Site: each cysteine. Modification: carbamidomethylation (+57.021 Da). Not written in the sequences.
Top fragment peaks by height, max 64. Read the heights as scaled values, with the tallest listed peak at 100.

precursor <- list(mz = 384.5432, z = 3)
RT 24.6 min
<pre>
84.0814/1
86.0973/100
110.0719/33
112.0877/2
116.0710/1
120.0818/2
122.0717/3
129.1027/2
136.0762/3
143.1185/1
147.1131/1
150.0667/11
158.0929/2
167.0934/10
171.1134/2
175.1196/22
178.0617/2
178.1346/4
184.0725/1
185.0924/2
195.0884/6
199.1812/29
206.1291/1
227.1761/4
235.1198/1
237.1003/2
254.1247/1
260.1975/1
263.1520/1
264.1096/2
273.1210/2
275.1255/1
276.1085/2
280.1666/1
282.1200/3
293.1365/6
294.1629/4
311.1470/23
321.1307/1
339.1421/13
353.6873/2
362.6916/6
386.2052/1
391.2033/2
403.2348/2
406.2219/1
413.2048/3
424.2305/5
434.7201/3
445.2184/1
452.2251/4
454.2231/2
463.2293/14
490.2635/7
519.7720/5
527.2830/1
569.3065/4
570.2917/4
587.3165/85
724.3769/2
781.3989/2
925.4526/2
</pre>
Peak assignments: 175.1196 [y1]; 403.2348 [y3]; 490.2635 [y4]; 587.3165 [y5]; 294.1629 [y5^2+]; 724.3769 [y6]; 362.6916 [y6^2+]; 781.3989 [y7]; 391.2033 [y7^2+]; 434.7201 [y8^2+]; 925.4526 [y9]; 463.2293 [y9^2+]; 519.7720 [y10^2+]; 227.1761 [b2]; 158.0929 [y1-NH3]; 273.1210 [y2-NH3]; 386.2052 [y3-NH3]; 569.3065 [y5-H2O]; 570.2917 [y5-NH3]; 353.6873 [y6-H2O^2+]; 454.2231 [y9-H2O^2+]; 199.1812 [a2]; 143.1185 [internal LG-CO]; 167.0934 [internal GH-CO]; 171.1134 [internal LG]; 185.0924 [internal PS]; 195.0884 [internal GH]; 235.1198 [internal HP]; 264.1096 [internal SGH-H2O]; 282.1200 [internal SGH]; 339.1421 [internal GSGH]; 413.2048 [internal PSLD]; 86.0973 [imm(L/I)]; 110.0719 [imm(H)]; 112.0877 [imm(R-NH3)]
Call: LLGSGHPSLDR
Certainty: 99%
Alternative assignments: none
Modifications: none
Formula: C49H82N16O16
Monoisotopic mass: 1150.6095 Da
Matched intensity: 82%
Backbone bonds with an ion: 9 of 10
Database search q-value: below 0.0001
From protein: Uncharacterized protein (FUG_LOCUS562294, A0A4U9F5E6)
Protein positions: 106-116
Protein's organism: Gibberella zeae
Order taken from the database: L9-D10

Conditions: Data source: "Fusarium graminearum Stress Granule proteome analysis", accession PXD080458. The sample originates from Fusarium graminearum. Sample conditions: extract: stress granule-enriched fraction. Proteins were subjected to digestion with trypsin. Spectrometer: Q Exactive.